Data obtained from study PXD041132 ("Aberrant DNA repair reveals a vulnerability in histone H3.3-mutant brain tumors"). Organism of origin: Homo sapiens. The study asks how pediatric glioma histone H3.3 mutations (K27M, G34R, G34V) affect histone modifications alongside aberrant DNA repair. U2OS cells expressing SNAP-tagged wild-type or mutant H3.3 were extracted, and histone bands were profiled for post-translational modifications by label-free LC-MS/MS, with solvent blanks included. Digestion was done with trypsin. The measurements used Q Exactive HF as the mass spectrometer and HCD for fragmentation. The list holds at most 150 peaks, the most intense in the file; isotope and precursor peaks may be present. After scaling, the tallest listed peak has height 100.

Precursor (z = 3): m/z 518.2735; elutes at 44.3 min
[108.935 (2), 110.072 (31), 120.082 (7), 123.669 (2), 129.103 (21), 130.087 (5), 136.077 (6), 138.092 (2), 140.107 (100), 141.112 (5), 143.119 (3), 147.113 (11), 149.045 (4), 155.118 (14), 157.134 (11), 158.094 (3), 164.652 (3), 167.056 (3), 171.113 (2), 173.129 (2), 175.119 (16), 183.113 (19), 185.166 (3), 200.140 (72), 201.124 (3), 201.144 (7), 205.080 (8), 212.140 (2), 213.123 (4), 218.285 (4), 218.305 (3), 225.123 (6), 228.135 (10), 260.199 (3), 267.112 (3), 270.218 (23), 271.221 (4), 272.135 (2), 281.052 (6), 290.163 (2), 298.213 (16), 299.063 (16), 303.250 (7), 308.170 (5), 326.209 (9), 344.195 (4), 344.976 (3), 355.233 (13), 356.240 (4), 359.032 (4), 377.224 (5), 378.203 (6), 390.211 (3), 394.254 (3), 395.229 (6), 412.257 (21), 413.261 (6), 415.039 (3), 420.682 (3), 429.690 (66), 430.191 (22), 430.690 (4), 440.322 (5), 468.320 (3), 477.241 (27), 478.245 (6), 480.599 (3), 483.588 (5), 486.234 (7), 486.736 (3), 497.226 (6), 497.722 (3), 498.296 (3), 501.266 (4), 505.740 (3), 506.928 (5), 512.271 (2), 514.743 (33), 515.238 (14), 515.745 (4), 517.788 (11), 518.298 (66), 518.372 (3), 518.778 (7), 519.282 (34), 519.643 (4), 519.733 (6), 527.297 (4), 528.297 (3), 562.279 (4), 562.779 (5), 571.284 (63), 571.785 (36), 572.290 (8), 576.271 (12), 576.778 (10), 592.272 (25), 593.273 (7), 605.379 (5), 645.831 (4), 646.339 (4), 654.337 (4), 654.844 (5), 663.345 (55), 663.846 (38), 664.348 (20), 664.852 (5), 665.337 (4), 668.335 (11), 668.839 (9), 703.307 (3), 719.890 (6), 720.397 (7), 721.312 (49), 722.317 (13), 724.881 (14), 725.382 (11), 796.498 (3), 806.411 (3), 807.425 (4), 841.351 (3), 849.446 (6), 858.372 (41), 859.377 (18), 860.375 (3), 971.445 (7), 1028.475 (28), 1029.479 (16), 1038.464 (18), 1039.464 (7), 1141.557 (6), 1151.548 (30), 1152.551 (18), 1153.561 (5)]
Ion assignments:
  110.07 Imm-H
  143.12 internal LG-CO
  158.09 y1-NH3
  171.11 internal LG
  175.12 y1
  200.14 a2
  201.14 a2 13C
  228.14 b2
  267.11 internal HE
  270.22 internal LK[Propionyl]-CO
  271.22 internal LK[Propionyl]-CO 13C
  272.14 y2-NH3
  298.21 internal LK[Propionyl]
  308.17 internal GIH
  355.23 internal K[Propionyl]LG
  356.24 internal K[Propionyl]LG 13C
  390.21 y3
  395.23 b3-NH3
  412.26 b3
  413.26 b3 13C
  420.68 y7-H2O 2+
  429.69 y7 2+
  430.19 y7 2+ 13C
  430.69 y7 2+ 13C2
  468.32 internal LK[Propionyl]LG
  477.24 y4
  478.25 y4 13C
  486.23 y8 2+
  486.74 y8 2+ 13C
  505.74 y9-H2O 2+
  512.27 parent-H2O 3+
  514.74 y9 2+
  562.28 y10-H2O 2+
  562.78 y10-H2O 2+ 13C
  571.28 y10 2+
  571.79 y10 2+ 13C
  572.29 y10 2+ 13C2
  592.27 y5
  593.27 y5 13C
  654.34 y11-H2O 2+
  654.84 y11-H2O 2+ 13C
  663.35 y11 2+
  663.85 y11 2+ 13C
  664.35 y11 2+ 13C2
  664.85 y11 2+ 13C3
  703.31 y6-H2O
  719.89 y12 2+
  720.40 y12 2+ 13C
  721.31 y6
  722.32 y6 13C
  841.35 y7-NH3
  858.37 y7
  859.38 y7 13C
  860.38 y7 13C2
  1028.48 y9
  1029.48 y9 13C
  1141.56 y10
Suggested sequence: NLK[Propionyl]LGIHEDSTNR
Probability correct: 0.90
Other contenders: none in contention
Elemental formula: C65H109N21O23; Precursor error: -1.2 ppm; Intensity explained: 57%; Bonds covered: 11 of 12; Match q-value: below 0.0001; Measured neutral mass: 1551.799 Da; Stretches of unproven order: T11-N12